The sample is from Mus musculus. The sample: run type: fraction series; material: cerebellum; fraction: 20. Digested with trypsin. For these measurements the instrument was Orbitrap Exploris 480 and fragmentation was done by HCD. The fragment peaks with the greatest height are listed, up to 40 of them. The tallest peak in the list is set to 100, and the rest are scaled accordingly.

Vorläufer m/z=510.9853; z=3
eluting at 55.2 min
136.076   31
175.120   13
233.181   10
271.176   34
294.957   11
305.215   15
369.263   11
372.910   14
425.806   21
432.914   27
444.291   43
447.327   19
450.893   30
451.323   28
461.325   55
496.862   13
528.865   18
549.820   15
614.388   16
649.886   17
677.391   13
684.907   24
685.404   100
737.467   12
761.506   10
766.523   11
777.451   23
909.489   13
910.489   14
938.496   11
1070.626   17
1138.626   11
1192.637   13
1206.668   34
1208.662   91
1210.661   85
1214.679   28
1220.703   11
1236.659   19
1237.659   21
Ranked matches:
1) [+304.2071]-RPPVYYK[+304.2071]: very high, 99%
Mods: a TMTpro tag on the N-terminus and a TMTpro tag on K7
Calculated monoisotopic mass: 1529.9215 Da
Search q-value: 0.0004
Organism: Mus musculus
Measured neutral mass: 1529.934 Da
Residues whose order the peaks leave open: P2-V4
Peak annotations: 136.076 is immonium Y, 271.176 is b2-NH3^2+, 305.215 is tag ion, 451.323 is y1, 614.388 is y2, 737.467 is b4-NH3, 777.451 is y3, 1070.626 is y6